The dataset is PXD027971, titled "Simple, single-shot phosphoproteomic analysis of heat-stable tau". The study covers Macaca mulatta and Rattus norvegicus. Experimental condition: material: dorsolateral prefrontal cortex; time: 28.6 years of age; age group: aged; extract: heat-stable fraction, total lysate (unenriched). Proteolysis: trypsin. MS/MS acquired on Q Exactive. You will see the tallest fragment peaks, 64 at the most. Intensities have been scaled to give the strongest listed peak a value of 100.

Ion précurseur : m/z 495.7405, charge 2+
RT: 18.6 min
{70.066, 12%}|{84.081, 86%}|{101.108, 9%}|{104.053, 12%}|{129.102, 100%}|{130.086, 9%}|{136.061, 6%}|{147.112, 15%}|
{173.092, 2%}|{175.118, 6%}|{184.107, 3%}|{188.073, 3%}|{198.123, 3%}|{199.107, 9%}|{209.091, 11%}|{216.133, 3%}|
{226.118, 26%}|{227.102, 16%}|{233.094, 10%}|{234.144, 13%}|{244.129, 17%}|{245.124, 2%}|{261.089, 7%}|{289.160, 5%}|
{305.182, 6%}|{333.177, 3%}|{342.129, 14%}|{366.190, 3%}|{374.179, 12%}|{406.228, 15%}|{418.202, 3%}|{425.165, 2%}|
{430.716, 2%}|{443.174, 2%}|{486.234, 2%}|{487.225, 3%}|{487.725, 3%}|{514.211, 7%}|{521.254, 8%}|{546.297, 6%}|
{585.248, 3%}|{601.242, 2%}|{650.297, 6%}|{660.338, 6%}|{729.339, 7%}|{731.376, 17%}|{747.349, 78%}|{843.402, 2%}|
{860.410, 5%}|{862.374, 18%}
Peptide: KDPEDTASK, confident, 99%
Mods: none
Elemental formula: C40H67N11O18
Matched intensity: 79%
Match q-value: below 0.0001
Precursor neutral mass: 989.466 Da
Stretches of unproven order: none
Peak assignments: 129.102 (y1-H2O), 84.081 (imm. K-NH3), 747.349 (y7), 226.118 (b2-H2O), 862.374 (y8), 244.129 (b2), 227.102 (b2-NH3), 147.112 (y1), 406.228 (y4), 342.129 (int(DPE)), 234.144 (y2), 70.066 (imm. P), 374.179 (y7^2), 101.108 (a1), 130.086 (y1-NH3), 521.254 (y5), 514.211 (int(PEDTA)), 729.339 (y7-H2O), 305.182 (y3), 650.297 (y6), 216.133 (a2), 585.248 (b5), 487.725 (p-NH3^2 iso1), 487.225 (p-NH3^2), 443.174 (int(PEDT)), 601.242 (int(PEDTAS)), 173.092 (int(TA))